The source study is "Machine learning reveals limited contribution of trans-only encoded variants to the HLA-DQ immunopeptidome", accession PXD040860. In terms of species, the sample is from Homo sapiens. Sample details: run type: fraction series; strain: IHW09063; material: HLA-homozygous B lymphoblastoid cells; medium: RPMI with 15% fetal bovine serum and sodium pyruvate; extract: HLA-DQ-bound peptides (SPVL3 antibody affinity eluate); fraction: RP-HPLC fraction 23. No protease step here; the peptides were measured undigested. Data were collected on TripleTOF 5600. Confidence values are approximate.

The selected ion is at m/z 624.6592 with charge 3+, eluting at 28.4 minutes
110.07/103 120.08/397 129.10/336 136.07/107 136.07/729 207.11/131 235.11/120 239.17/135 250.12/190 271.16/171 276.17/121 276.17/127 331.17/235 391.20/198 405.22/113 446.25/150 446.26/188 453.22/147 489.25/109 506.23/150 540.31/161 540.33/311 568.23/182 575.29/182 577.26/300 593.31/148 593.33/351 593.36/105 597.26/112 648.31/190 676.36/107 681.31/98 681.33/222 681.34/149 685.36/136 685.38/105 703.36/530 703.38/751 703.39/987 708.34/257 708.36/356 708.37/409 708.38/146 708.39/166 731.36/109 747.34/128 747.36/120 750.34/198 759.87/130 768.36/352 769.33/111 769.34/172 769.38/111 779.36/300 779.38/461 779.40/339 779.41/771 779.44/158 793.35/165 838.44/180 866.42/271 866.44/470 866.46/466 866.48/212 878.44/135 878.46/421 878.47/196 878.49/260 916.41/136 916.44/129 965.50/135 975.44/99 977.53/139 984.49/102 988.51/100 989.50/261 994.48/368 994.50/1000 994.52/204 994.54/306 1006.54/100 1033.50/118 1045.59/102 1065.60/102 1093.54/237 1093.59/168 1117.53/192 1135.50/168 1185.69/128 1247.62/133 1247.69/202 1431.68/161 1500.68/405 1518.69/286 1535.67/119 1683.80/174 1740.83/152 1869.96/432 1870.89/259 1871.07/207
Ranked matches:
1) KPSINYYQVADFKDAL	99%
Calculated monoisotopic mass: 1870.9465 Da
Error: +4.9 ppm
Cleavages seen: 9 of 15
Protein: Ribonuclease T2 (RNASET2, O00584)
Organism: Homo sapiens
Observed mass: 1870.956 Da
Order not fixed by the main ion series: K1-N5, K13-A15
Labelled peaks:
994.50 b8
703.38 b6
136.07 Y immonium
866.44 b7
878.46 y8
708.36 y6
593.33 y5
779.40 y7
989.50 y9-NH3
391.20 INY internal
446.26 y4
575.29 PSINY internal
838.44 a7
1093.59 b9
540.31 b5
1740.83 b15
506.23 DFKD internal
685.36 b6-H2O
769.38 b13-NH3++
489.25 b8-NH3++
1006.54 y9
988.51 y9-H2O